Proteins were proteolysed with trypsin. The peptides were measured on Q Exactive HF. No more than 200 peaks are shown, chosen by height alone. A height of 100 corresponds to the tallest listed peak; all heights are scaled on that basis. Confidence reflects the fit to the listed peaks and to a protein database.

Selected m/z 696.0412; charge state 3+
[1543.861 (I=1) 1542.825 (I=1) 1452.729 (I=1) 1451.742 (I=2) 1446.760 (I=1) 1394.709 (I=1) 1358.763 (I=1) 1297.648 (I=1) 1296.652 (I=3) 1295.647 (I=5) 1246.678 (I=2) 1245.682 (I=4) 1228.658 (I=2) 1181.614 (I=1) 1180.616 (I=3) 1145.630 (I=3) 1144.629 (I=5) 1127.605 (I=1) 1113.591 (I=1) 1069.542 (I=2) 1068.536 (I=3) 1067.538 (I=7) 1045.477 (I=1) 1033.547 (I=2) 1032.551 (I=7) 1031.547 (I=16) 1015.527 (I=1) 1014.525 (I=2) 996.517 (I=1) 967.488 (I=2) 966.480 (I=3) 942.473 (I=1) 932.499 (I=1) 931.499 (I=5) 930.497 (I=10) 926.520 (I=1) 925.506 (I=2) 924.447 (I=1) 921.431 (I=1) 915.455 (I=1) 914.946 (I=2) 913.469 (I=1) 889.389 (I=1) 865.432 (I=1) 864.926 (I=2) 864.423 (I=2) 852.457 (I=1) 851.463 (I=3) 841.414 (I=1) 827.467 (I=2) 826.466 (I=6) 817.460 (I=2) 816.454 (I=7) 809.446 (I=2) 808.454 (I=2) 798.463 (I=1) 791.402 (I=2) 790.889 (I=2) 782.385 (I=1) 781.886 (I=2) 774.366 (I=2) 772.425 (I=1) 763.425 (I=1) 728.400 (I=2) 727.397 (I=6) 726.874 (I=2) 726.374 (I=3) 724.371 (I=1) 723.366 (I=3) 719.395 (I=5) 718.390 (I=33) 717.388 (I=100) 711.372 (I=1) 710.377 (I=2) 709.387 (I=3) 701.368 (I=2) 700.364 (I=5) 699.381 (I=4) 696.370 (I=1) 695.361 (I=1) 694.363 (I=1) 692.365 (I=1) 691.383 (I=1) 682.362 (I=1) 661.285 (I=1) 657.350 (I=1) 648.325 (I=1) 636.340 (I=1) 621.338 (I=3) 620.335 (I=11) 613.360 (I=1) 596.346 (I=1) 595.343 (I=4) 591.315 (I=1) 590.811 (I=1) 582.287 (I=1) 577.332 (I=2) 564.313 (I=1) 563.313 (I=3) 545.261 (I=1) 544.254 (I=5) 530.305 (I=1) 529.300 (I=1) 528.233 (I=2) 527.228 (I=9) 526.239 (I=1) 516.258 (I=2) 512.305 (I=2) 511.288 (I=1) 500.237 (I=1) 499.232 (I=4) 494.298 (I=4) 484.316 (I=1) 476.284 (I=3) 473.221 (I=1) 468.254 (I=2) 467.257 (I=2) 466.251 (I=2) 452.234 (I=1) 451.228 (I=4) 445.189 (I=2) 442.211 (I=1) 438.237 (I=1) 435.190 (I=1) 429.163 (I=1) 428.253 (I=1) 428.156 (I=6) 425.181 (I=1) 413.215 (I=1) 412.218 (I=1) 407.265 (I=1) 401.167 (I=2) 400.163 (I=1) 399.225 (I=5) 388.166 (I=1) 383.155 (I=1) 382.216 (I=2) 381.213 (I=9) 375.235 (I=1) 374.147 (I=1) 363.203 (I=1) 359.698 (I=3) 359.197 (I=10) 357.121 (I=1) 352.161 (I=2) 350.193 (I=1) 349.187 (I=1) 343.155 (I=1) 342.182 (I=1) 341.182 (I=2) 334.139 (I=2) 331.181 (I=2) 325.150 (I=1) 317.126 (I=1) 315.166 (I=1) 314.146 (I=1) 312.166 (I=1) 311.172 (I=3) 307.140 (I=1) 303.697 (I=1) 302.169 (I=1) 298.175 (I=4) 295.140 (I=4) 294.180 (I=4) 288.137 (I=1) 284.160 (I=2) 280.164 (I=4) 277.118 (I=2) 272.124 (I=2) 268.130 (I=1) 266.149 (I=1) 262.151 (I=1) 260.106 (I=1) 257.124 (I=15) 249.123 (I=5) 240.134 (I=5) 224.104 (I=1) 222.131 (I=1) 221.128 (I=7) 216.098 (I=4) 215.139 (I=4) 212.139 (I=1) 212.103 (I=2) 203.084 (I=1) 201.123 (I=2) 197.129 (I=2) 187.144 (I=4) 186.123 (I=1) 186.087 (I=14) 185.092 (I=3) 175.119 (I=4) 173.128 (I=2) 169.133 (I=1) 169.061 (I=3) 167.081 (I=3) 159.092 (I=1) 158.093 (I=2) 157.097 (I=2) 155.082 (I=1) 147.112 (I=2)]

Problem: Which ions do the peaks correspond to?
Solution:
175.119 → y1+
262.151 → y2+
375.235 → y3+
476.284 → y4+
563.313 → y5+
620.335 → y6+
717.388 → y7+
359.197 → y7++
816.454 → y8+
930.497 → y9+
1031.547 → y10+
1144.629 → y11+
1245.682 → y12+
1358.763 → y13+
186.087 → b2+
257.124 → b3+
388.166 → b4+
445.189 → b5+
544.254 → b6+
841.414 → b9+
942.473 → b10+
699.381 → y7-H2O+
700.364 → y7-NH3+
913.469 → y9-NH3+
1014.525 → y10-NH3+
1127.605 → y11-NH3+
1228.658 → y12-NH3+
169.061 → b2-NH3+
428.156 → b5-NH3+
526.239 → b6-H2O+
527.228 → b6-NH3+
158.093 → a2+
516.258 → a6+
155.082 → PG internal
157.097 → GV internal
167.081 → PS-H2O internal
169.133 → VP-CO internal
173.128 → SL-CO internal
185.092 → PS internal
187.144 → LT-CO internal
197.129 → VP internal
201.123 → SL internal
203.084 → AM internal
215.139 → LT internal
216.098 → TN internal
260.106 → AMG internal
266.149 → VPS-H2O internal
280.164 → PSL-H2O internal
284.160 → VPS internal
288.137 → MGV internal
298.175 → PSL internal
302.169 → SLT internal
311.172 → NVP internal
315.166 → TNV internal
317.126 → NAM internal
341.182 → GVPS internal
374.147 → NAMG internal
399.225 → PSLT internal
412.218 → TNVP internal
428.253 → ITNV internal
512.305 → PSLTI internal
359.698 → y7++ isotope
429.163 → b5-NH3+ isotope
528.233 → b6-NH3+ isotope
545.261 → b6+ isotope
564.313 → y5+ isotope
621.338 → y6+ isotope
701.368 → y7-NH3+ isotope
718.390 → y7+ isotope
719.395 → y7+ 2nd isotope
817.460 → y8+ isotope
931.499 → y9+ isotope
932.499 → y9+ 2nd isotope
1015.527 → y10-NH3+ isotope
1032.551 → y10+ isotope
1033.547 → y10+ 2nd isotope
1145.630 → y11+ isotope
1246.678 → y12+ isotope

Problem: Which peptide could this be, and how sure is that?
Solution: ANAMGVPSLTITNVPGSTLSR
Confidence: 0.90
Further peaks fit a co-eluting peptide: GSITFEGVDITDKSNDIFK [z=3] - y1+ 147.112, y2+ 294.180, y3+ 407.265, y6+ 723.366, y7+ 851.463, y9+ 1067.538, y10+ 1180.616, y11+ 1295.647, y12+ 1394.709, y13+ 1451.742